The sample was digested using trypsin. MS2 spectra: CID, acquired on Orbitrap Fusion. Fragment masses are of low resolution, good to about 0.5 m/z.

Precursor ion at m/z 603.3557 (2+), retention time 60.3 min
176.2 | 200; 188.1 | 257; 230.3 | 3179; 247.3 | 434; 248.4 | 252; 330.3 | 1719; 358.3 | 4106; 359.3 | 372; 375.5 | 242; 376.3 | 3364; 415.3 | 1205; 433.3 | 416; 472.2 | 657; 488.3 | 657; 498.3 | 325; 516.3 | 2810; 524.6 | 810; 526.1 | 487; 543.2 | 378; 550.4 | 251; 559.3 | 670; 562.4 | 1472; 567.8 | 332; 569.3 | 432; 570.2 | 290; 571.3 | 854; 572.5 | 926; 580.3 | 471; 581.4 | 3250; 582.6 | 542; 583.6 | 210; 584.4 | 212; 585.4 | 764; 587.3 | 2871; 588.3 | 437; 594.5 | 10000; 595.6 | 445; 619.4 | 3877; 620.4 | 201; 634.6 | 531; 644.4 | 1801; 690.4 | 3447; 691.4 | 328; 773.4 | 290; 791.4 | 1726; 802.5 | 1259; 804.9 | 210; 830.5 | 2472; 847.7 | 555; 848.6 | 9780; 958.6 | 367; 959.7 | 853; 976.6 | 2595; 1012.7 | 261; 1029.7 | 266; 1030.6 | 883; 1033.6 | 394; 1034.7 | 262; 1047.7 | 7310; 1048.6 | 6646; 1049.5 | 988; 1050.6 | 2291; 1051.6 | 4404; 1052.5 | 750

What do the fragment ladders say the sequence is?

At charge 2+, a precursor m/z of 603.3557 gives a neutral mass of 1204.697 Da.

y series (read from the C-terminus; start 19.018, water plus a proton):
y1 376.3: +357.3 = K(+229.16)
y2 562.4: +186.1 = W
y3 619.4: +57.0 = G
y4 690.4: +71.0 = A
y5 791.4: +101.0 = T
y6 848.6: +57.2 = G
The whole peptide (MH+) lies 357.1 above the last y ion, matching Q with the terminal +229.16

b series, N-terminal end first, starting from the mass of a proton (1.007):
b1 358.3: +357.3 = Q with the terminal +229.16
b2 415.3: +57.0 = G
b3 516.3: +101.0 = T
b4 587.3: +71.0 = A
b5 644.4: +57.1 = G
Last b ion to whole peptide (MH+, less water): 543.3 = a gap consistent with K(+229.16) + W

Record: peptide [TMT6plex]-QGTAGWK[TMT6plex], matched; mass 1204.697 Da, calculated.

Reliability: 99%
Labelled peaks:
* 376.3 = y1+
* 562.4 = y2+
* 619.4 = y3+
* 690.4 = y4+
* 791.4 = y5+
* 848.6 = y6+
* 358.3 = b1+
* 415.3 = b2+
* 516.3 = b3+
* 587.3 = b4+
* 644.4 = b5+
* 773.4 = y5-H2O+
* 498.3 = b3-H2O+
* 569.3 = b4-H2O+
* 330.3 = a1+
* 488.3 = a3+
* 559.3 = a4+
* 802.5 = a6+
* 830.5 = b6+ or y6-H2O+
* 594.5 = prec-H2O++
* 588.3 = b4+ 13C
* 620.4 = y3+ 13C
* 691.4 = y4+ 13C